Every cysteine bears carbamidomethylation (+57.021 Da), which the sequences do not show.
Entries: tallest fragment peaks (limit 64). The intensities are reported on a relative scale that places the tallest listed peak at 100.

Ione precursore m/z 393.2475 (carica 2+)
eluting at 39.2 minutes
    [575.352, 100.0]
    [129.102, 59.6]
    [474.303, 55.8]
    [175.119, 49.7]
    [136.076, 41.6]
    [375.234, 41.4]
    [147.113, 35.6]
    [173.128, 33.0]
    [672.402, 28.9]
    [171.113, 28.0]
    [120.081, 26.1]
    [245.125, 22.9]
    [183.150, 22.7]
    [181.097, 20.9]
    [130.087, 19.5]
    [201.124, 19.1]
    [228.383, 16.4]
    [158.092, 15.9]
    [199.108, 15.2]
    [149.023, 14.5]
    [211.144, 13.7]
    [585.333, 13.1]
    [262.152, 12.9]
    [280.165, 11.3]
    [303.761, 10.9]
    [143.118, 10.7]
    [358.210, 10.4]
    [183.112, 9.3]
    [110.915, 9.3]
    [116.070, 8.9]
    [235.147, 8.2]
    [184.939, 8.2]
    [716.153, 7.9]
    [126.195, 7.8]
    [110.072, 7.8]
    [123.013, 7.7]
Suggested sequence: LPTVLSR
How sure: near certain
Modified residues: none | Elemental formula: C35H64N10O10 | Calculated monoisotopic mass: 784.4807 Da | Error: -0.3 ppm | Backbone bonds with an ion: 6 of 6 | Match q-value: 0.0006
Annotated peaks:
| m/z | ion |
|---|---|
| 158.092 | y1-NH3 |
| 171.113 | int PT-CO |
| 173.128 | int TV-CO |
| 175.119 | y1 |
| 181.097 | int PT-H2O |
| 183.112 | int TV-H2O |
| 183.150 | a2 |
| 199.108 | int PT |
| 201.124 | int TV |
| 211.144 | b2 |
| 245.125 | y2-NH3 |
| 262.152 | y2 |
| 358.210 | y3-NH3 |
| 375.234 | y3 |
| 474.303 | y4 |
| 575.352 | y5 |
| 672.402 | y6 |

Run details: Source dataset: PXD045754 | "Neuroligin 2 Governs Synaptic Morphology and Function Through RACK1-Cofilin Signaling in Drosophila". The sample under study is from Drosophila melanogaster. Experimental condition: extract: affinity pull-down. The digest was prepared with trypsin. Measured on Q Exactive (HCD).